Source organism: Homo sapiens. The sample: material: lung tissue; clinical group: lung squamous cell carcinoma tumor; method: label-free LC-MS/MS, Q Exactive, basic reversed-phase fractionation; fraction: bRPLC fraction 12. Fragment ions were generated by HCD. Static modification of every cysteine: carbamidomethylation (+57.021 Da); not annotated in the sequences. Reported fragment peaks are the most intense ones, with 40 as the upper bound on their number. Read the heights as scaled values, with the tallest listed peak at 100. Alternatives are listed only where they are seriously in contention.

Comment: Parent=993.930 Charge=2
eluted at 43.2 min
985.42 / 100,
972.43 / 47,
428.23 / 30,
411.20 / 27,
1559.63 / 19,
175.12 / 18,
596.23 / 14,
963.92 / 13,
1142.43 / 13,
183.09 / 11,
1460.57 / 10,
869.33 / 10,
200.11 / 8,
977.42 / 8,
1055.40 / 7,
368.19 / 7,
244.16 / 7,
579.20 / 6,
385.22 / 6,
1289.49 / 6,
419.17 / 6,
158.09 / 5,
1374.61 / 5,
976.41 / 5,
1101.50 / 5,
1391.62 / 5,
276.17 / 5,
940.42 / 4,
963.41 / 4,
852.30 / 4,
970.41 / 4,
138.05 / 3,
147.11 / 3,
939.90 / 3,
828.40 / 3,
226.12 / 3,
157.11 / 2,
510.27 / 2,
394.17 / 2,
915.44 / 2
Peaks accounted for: y_1 +R (175.12), y_2 +T (276.17), y_4 +CC (596.23), y_7 +GSE (869.33), y_8 +W (1055.40), y_9 +S (1142.43), y_10 +F (1289.49), y_12 +GN (1460.57), y_13 +V (1559.63), b_1 +(+43.01)-R (200.11), b_3 +LD (428.23), b_12 (1391.62), y_1-H2O (157.11), y_1-NH3 (158.09), y_3-NH3 (419.17), y_4-NH3 (579.20), y_7-NH3 (852.30), b_3-NH3 (411.20), b_4-NH3 (510.27), b_7-NH3 (828.40), b_8-NH3 (915.44), b_9-NH3 (1101.50), b_12-NH3 (1374.61), precursor-NH3++ (985.42)
Top hit: (+43.01)-RLDVGNFSWGSECCTR, probability 99%
Modified residues: carbamylation on the N-terminus; Chemical formula: C81H123N27O28S2; Share of listed intensity explained: 71%; Bond coverage: 10 of 15; From protein: Small ribosomal subunit protein eS8 (RPS8, P62241); Organism: Homo sapiens; Neutral mass: 1985.845 Da; Order taken from the database: L2-D3, G5-N6, G10-E12